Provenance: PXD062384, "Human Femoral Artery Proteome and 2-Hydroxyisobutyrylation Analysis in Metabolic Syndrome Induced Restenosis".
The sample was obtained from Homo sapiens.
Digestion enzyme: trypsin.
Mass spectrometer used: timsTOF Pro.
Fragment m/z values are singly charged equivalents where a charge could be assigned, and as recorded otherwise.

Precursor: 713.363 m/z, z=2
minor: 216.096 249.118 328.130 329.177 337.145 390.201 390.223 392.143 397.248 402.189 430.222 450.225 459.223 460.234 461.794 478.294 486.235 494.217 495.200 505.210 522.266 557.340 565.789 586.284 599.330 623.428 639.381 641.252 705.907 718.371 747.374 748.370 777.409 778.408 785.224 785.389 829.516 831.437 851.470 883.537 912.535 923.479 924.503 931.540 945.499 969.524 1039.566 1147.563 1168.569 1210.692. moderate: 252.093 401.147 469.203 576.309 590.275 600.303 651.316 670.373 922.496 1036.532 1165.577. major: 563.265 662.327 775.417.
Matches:
1. LFENFLVDIC[Carbamidomethyl]R, very high
Molecular formula: C65H100N16O18S
Matched intensity: 46%
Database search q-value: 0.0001
Source protein: Inositol 1,4,5-trisphosphate-gated calcium channel ITPR1 (ITPR1, Q14643)
Position in protein: 1459-1469
Species: Homo sapiens
Neutral mass: 1424.711 Da
Order not fixed by the main ion series: L1-F2, D8-R11
Matched peaks: 662.327 = y(5) | 775.417 = y(6) | 563.265 = y(4) | 1036.532 = y(8) | 1165.577 = y(9) | 651.316 = b(5) | 922.496 = y(7) | 486.235 = b(4)-H2O | 390.201 = b(3) | 1147.563 = y(9)-H2O | 747.374 = b(6)-NH3